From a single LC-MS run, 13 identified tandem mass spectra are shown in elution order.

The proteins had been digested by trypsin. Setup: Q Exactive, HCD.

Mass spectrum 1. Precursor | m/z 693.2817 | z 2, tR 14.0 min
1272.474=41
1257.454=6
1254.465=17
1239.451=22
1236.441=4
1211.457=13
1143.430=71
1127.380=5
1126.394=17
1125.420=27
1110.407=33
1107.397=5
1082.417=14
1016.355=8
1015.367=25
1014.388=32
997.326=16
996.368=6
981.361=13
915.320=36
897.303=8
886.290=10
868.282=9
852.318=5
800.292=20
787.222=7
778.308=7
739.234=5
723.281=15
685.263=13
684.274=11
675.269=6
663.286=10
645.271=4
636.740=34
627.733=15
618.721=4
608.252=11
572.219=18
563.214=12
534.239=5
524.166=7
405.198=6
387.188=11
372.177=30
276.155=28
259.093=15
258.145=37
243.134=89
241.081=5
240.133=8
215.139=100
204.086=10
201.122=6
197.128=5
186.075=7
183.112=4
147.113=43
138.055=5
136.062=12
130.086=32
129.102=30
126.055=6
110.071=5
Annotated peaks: 147.113 y1 | 276.155 y2 | 405.198 y3 | 534.239 y4 | 663.286 y5 | 778.308 y6 | 915.320 y7 | 1014.388 y8 | 1143.430 y9 | 572.219 y9^2 | 1272.474 y10 | 636.740 y10^2 | 243.134 b2 | 372.177 b3 | 608.252 b5 | 723.281 b6 | 852.318 b7 | 981.361 b8 | 1110.407 b9 | 1239.451 b10 | 129.102 y1-18 | 130.086 y1-17 | 258.145 y2-18 | 387.188 y3-18 | 645.271 y5-18 | 897.303 y7-18 | 996.368 y8-18 | 1125.420 y9-18 | 1126.394 y9-17 | 563.214 y9-18^2 | 1254.465 y10-18 | 627.733 y10-18^2 | 215.139 a2 | 1082.417 a9 | 1211.457 a10 | 684.274 prec-18^2 | 241.081 int(EE-18) | 259.093 int(EE)
Ranking:
1) IEEVDDEEEEK with a sodium ion in place of a proton (+21.982 Da); the site is not settled 90%

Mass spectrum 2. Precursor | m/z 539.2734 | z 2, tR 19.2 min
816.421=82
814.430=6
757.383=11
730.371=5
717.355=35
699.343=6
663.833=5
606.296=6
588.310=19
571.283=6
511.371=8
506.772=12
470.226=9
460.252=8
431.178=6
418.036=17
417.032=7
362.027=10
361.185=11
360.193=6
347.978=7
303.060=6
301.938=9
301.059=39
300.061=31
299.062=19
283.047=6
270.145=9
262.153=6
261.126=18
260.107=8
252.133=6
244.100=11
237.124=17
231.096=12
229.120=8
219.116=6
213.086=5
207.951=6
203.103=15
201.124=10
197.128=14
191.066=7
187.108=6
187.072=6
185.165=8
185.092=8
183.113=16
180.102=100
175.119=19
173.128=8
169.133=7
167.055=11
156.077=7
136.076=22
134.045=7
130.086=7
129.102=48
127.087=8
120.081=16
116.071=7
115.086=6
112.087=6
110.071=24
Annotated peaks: 175.119 y1 | 361.185 y3 | 460.252 y4 | 588.310 y5 | 717.355 y6 | 816.421 y7 | 261.126 b2 | 360.193 b3 | 571.283 y5-17 | 197.128 b2-64 | 699.343 b6-17 | 506.772 prec-64^2 | 112.087 imm R-17
Ranking:
1) LM[Oxidation]VEQVGER at M+1 99%
Mods: oxidation on M2
Calculated mass: 1075.5332 Da
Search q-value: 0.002

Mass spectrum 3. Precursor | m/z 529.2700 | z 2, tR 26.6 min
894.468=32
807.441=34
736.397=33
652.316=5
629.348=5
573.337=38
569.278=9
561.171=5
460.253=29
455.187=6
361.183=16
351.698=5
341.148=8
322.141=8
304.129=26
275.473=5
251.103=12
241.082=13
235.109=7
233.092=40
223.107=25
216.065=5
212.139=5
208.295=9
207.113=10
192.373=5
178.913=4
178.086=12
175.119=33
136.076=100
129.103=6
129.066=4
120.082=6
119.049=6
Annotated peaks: 175.119 y1 | 361.183 y3 | 460.253 y4 | 573.337 y5 | 736.397 y6 | 807.441 y7 | 894.468 y8 | 251.103 b2 | 322.141 b3 | 233.092 b2-18 | 304.129 b3-18 | 223.107 a2 | 207.113 int(AY-28) | 235.109 int(AY) | 136.076 imm Y
Ranking:
1) YSAYLVADR 99%
Mods: none
Calculated mass: 1056.5240 Da
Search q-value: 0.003

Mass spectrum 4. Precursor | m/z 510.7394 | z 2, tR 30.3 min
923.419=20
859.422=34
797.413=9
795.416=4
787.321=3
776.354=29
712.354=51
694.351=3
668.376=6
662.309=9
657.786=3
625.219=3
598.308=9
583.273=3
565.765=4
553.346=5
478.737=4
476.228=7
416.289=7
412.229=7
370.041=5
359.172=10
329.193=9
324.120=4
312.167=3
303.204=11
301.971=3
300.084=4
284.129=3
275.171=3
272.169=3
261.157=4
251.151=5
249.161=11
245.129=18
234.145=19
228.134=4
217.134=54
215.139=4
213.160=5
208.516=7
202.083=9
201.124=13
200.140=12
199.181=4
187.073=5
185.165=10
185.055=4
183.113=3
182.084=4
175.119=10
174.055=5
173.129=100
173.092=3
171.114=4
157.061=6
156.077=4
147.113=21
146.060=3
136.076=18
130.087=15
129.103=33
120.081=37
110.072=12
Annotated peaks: 175.119 y1 | 272.169 y2 | 329.193 y3 | 476.228 y4 | 662.309 y5 | 776.354 y6 | 923.419 y7 | 245.129 b2 | 359.172 b3 | 312.167 y3-17 | 412.229 y4-64 | 598.308 y5-64 | 712.354 y6-64 | 859.422 y7-64 | 217.134 a2 | 478.737 prec-64^2 | 120.081 imm F
Ranking:
1) PFNWM[Oxidation]GPR 98%
Mods: oxidation on M5
Calculated mass: 1019.4647 Da
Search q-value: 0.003

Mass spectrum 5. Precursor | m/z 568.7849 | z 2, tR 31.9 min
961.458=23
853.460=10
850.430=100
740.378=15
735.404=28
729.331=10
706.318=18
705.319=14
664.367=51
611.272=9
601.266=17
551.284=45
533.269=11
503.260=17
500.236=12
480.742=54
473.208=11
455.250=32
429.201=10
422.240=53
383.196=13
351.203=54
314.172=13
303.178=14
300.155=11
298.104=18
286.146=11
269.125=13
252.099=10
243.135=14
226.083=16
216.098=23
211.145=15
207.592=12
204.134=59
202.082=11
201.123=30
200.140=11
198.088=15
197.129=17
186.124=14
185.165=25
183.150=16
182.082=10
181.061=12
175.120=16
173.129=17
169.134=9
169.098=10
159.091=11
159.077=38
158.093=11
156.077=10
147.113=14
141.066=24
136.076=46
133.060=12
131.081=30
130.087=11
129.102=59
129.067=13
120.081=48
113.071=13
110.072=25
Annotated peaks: 147.113 y1 | 204.134 y2 | 351.203 y3 | 422.240 y4 | 551.284 y5 | 664.367 y6 | 735.404 y7 | 850.430 y8 | 533.269 y10^2 | 159.077 b2 | 129.102 y1-18 | 130.087 y1-17 | 186.124 y2-18 | 961.458 y9-17 | 480.742 y9-18^2 | 141.066 b2-18 | 269.125 b3-18 | 131.081 a2 | 198.088 int(SQ-18) | 216.098 int(SQ) | 243.135 int(LE) | 300.155 int(N[Deamidated]AL) | 314.172 int(ALE) | 429.201 int(N[Deamidated]ALE) | 120.081 imm F
Ranking:
1) ASQN[Deamidated]ALEAFGK 99%
Mods: deamidation on N4
Calculated mass: 1135.5510 Da
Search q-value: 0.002

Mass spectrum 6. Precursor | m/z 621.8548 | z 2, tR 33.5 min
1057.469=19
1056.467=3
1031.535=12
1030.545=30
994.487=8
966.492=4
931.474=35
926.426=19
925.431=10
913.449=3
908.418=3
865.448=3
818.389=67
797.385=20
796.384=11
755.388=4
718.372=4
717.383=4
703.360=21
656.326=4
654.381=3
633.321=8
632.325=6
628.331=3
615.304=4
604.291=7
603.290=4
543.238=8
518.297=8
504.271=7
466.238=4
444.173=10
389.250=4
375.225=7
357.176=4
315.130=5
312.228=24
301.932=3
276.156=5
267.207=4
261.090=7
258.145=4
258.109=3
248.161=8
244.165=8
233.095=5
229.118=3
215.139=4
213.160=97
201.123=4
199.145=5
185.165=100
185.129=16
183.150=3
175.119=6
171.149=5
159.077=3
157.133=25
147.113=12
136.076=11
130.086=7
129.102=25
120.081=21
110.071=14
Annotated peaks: 147.113 y1 | 276.156 y2 | 375.225 y3 | 504.271 y4 | 632.325 y5 | 703.360 y6 | 818.389 y7 | 931.474 y8 | 466.238 y8^2 | 1030.545 y9 | 213.160 b2 | 312.228 b3 | 129.102 y1-18 | 130.086 y1-17 | 258.145 y2-18 | 615.304 y5-17 | 185.165 a2 | 171.149 int(VV-28) | 199.145 int(VV) | 201.123 int(LN[Deamidated]-28) | 229.118 int(LN[Deamidated]) | 258.109 int(QE) | 315.130 int(N[Deamidated]AQ) | 357.176 int(QEV) | 444.173 int(N[Deamidated]AQE)
Ranking:
1) LVVLN[Deamidated]AQEVEK 99%
Mods: deamidation on N5
Calculated mass: 1241.6867 Da
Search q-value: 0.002

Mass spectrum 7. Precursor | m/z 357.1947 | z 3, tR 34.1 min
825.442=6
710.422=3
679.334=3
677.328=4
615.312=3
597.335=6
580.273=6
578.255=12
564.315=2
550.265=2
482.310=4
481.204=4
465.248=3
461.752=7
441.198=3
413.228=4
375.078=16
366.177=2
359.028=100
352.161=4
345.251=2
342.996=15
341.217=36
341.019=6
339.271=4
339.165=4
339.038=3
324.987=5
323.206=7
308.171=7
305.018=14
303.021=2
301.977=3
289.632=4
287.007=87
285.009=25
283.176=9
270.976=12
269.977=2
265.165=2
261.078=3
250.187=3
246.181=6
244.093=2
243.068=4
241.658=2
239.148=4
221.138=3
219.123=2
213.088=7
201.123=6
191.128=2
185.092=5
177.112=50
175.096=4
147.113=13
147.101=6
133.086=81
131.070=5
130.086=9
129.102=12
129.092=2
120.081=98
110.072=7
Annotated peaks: 147.113 y1 | 246.181 y2 | 345.251 y3 | 482.310 y4 | 241.658 y4^2 | 597.335 y5 | 710.422 y6 | 825.442 y7 | 413.228 y7^2 | 461.752 y8^2 | 308.171 y8^3 | 129.102 y1-18 | 130.086 y1-17 | 352.161 int(N[Deamidated]HV) | 366.177 int(LN[Deamidated]H) | 441.198 int(PDLN[Deamidated]) | 465.248 int(LN[Deamidated]HV) | 481.204 int(DLN[Deamidated]H) | 578.255 int(PDLN[Deamidated]H) | 677.328 int(PDLN[Deamidated]HV) | 110.072 imm H | 120.081 imm F
Ranking:
1) FPDLN[Deamidated]HVVK 99%
Mods: deamidation on N5
Calculated mass: 1068.5604 Da
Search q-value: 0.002

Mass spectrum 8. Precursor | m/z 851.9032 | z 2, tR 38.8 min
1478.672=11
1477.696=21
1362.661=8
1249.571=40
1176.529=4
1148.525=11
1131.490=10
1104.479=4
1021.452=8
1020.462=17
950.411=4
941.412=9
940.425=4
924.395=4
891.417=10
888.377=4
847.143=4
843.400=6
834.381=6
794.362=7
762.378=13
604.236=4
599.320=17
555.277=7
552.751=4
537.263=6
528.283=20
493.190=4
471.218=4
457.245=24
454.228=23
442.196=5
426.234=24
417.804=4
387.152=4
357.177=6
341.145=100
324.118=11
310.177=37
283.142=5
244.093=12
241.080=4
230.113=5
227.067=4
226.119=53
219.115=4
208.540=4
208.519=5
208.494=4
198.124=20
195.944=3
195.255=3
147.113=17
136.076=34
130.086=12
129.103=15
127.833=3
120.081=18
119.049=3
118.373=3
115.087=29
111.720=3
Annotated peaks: 147.113 y1 | 310.177 y2 | 457.245 y3 | 528.283 y4 | 599.320 y5 | 762.378 y6 | 891.417 y7 | 1020.462 y8 | 1148.525 y9 | 1249.571 y10 | 1362.661 y11 | 1477.696 y12 | 226.119 b2 | 341.145 b3 | 454.228 b4 | 555.277 b5 | 941.412 b8 | 1104.479 b9 | 129.103 y1-18 | 130.086 y1-17 | 1131.490 y9-17 | 324.118 b3-17 | 537.263 b5-18 | 794.362 b7-18 | 924.395 b8-17 | 198.124 a2 | 426.234 a4 | 843.400 prec-17^2 | 219.115 int(AF) | 230.113 int(TQ) | 244.093 int(QD) | 357.177 int(QDI) | 387.152 int(QEE) | 493.190 int(EEYA) | 120.081 imm F | 136.076 imm Y
Ranking:
1) PQDITQEEYAAFYK 99%
Mods: none
Calculated mass: 1701.7886 Da
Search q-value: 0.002
Protein match: Histidine kinase/HSP90-like ATPase domain-containing protein (VDGE_04645, A0A366NM13)

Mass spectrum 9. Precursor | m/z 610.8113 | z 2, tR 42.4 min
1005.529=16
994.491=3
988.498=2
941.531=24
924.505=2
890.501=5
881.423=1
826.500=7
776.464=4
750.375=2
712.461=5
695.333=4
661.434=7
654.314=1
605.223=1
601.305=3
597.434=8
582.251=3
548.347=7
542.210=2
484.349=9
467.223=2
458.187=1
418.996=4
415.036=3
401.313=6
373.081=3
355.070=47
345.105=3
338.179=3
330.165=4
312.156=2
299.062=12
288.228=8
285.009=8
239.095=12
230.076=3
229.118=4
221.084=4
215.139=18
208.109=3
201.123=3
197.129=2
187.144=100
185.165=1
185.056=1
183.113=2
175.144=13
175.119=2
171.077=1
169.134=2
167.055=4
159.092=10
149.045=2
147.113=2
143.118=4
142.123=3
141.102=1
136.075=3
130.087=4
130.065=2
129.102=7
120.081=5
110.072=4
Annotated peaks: 175.119 y1 | 338.179 y2 | 467.223 y3 | 582.251 y4 | 695.333 y5 | 881.423 y6 | 994.491 y7 | 208.109 b2-18 | 601.305 prec-18^2 | 136.075 imm Y | 159.092 imm W
Ranking:
1) QPLWLDEYR at M+1 90%
Mods: none
Calculated mass: 1218.6033 Da
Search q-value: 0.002

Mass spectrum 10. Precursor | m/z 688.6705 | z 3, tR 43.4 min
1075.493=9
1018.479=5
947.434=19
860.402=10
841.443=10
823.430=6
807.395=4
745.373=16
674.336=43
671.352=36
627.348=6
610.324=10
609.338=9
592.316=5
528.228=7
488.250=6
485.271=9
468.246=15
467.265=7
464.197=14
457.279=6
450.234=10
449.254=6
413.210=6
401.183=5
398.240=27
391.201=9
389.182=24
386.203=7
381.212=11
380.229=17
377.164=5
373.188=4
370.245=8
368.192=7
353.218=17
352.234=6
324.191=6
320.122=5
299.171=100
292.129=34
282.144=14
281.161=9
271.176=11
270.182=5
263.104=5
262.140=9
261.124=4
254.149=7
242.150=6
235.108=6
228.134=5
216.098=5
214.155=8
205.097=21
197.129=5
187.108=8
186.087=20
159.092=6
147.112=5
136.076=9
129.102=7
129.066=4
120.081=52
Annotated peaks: 147.112 y1 | 262.140 y2 | 377.164 y3 | 464.197 y4 | 674.336 y6 | 745.373 y7 | 373.188 y7^2 | 860.402 y8 | 947.434 y9 | 1018.479 y10 | 1075.493 y11 | 242.150 b2 | 627.348 b6 | 841.443 b8 | 129.102 y1-18 | 324.191 b3-17 | 609.338 b6-18 | 610.324 b6-17 | 823.430 b8-18 | 214.155 a2 | 216.098 int(GAS) | 320.122 int(DFG) | 386.203 int(VANT) | 398.240 int(IVAN) | 528.228 int(PLSDD) | 120.081 imm F
Ranking:
1) QIVANTVDFGASDAPLSDDK at M+1 99%
Mods: none
Calculated mass: 2061.9855 Da
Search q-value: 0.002

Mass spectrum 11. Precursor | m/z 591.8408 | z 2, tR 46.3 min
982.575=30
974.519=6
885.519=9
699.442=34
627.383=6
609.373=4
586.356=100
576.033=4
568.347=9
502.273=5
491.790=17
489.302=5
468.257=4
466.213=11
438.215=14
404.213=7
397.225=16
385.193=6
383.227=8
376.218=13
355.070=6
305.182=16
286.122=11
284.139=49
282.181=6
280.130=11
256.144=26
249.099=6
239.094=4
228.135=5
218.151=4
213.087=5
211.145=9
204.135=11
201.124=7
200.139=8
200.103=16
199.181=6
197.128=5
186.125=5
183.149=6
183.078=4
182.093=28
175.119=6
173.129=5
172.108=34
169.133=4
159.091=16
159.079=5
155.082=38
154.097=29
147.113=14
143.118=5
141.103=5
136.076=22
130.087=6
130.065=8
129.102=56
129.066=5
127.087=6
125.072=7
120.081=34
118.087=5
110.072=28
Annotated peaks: 147.113 y1 | 204.135 y2 | 305.182 y3 | 376.218 y4 | 489.302 y5 | 586.356 y6 | 699.442 y7 | 885.519 y8 | 982.575 y9 | 491.790 y9^2 | 200.103 b2 | 129.102 y1-18 | 130.087 y1-17 | 186.125 y2-18 | 568.347 y6-18 | 182.093 b2-18 | 183.078 b2-17 | 280.130 b3-17 | 466.213 b4-17 | 172.108 a2 | 183.149 int(LP-28) | 211.145 int(LP) | 256.144 int(PW-28) | 282.181 int(PLA) | 284.139 int(PW) | 383.227 int(PLAT) | 397.225 int(PWL) | 468.257 int(APWL) | 159.091 imm W
Ranking:
1) QAPWLPLATGK at M+1 99%
Mods: none
Calculated mass: 1180.6604 Da
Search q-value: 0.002

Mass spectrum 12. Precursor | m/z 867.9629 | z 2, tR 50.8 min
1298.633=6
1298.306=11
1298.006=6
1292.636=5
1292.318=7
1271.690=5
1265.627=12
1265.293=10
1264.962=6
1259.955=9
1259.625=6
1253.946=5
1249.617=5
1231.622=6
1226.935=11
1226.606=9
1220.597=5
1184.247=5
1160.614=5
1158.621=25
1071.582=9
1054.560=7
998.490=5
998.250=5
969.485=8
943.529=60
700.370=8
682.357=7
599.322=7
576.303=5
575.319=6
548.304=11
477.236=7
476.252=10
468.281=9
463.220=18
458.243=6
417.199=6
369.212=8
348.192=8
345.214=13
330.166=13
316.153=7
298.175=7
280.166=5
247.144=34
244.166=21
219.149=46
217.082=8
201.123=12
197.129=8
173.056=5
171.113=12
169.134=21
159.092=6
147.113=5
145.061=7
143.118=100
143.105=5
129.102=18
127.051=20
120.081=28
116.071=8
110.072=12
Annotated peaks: 147.113 y1 | 244.166 y2 | 345.214 y3 | 476.252 y4 | 575.319 y5 | 943.529 y9 | 1071.582 y10 | 1158.621 y11 | 247.144 b2 | 348.192 b3 | 463.220 b4 | 576.303 b5 | 129.102 y1-18 | 458.243 y4-18 | 1054.560 y10-17 | 219.149 a2 | 548.304 a5 | 280.166 int(PVT-18) | 298.175 int(PVT) | 316.153 int(VTD) | 330.166 int(TDL) | 369.212 int(PVTA) | 417.199 int(TDLS) | 468.281 int(PVTAV) | 599.322 int(PVTAVM) | 120.081 imm F
Ranking:
1) FVTDLSQPVTAVMTPK at M+1 99%
Mods: none
Calculated mass: 1732.9070 Da
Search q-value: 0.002

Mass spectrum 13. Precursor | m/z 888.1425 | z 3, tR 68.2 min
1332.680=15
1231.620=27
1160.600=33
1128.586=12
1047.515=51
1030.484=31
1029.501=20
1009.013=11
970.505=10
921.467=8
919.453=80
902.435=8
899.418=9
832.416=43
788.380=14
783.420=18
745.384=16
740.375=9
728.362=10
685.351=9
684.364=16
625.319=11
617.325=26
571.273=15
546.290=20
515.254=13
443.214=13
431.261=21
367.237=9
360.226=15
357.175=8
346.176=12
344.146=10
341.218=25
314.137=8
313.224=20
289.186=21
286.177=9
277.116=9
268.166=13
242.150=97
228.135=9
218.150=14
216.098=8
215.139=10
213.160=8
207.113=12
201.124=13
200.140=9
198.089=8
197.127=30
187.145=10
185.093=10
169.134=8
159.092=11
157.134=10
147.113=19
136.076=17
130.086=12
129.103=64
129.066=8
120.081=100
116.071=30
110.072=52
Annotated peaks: 147.113 y1 | 218.150 y2 | 289.186 y3 | 360.226 y4 | 431.261 y5 | 546.290 y6 | 617.325 y7 | 745.384 y8 | 832.416 y9 | 919.453 y10 | 1047.515 y11 | 1160.600 y12 | 1231.620 y13 | 1332.680 y14 | 129.066 b2 | 242.150 b3 | 341.218 b4 | 571.273 b6 | 684.364 b7 | 783.420 b8 | 129.103 y1-18 | 130.086 y1-17 | 200.140 y2-18 | 201.124 y2-17 | 728.362 y8-17 | 902.435 y10-17 | 1029.501 y11-18 | 1030.484 y11-17 | 515.254 y11-18^2 | 1128.586 b11-18 | 313.224 a4 | 187.145 int(LT-28) | 197.127 int(LT-18) | 198.089 int(QS-18) | 213.160 int(LV) | 215.139 int(LT) | 216.098 int(QS) | 268.166 int(ALT-18) | 286.177 int(ALT) | 344.146 int(DDI) | 443.214 int(LVDD) | 136.076 imm Y
Ranking:
1) GALVDDIVYTVALTAIQSSQADAAAAK 95%
Mods: none
Calculated mass: 2661.3861 Da
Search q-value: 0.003